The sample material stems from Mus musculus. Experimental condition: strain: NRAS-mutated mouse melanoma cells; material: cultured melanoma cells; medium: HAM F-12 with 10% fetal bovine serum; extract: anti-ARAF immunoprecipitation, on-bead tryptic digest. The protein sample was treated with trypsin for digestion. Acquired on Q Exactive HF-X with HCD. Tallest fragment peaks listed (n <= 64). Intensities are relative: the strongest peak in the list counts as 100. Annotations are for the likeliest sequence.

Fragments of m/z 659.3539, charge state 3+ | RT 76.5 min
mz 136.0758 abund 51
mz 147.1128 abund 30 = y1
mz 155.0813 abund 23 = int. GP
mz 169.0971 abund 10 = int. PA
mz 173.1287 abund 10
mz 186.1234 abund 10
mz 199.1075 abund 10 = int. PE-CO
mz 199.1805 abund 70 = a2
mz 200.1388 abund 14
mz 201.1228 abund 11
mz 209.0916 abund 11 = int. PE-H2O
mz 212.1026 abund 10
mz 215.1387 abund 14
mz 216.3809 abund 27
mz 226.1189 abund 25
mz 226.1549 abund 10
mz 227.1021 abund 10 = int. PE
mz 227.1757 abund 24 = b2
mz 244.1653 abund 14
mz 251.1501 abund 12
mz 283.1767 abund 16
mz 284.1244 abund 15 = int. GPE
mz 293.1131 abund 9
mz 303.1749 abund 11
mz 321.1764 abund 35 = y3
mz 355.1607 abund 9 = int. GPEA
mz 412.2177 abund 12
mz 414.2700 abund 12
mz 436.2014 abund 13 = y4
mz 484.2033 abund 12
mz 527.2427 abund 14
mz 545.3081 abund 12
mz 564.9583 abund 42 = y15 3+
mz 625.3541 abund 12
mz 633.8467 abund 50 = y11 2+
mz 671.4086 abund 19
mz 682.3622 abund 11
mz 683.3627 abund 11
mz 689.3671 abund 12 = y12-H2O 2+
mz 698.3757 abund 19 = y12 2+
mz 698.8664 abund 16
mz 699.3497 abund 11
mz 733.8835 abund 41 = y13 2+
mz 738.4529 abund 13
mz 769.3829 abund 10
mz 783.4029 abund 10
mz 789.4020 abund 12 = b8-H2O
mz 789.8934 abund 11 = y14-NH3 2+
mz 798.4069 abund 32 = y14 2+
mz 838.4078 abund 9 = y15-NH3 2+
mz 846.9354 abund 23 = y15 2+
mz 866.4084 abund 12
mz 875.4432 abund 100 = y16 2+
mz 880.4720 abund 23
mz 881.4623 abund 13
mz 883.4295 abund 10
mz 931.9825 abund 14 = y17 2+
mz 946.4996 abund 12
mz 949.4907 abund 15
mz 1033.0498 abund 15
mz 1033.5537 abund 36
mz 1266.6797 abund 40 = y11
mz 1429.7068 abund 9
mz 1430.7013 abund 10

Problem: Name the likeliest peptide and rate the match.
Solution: ILGPEAEPAFRFIVDSSK 99%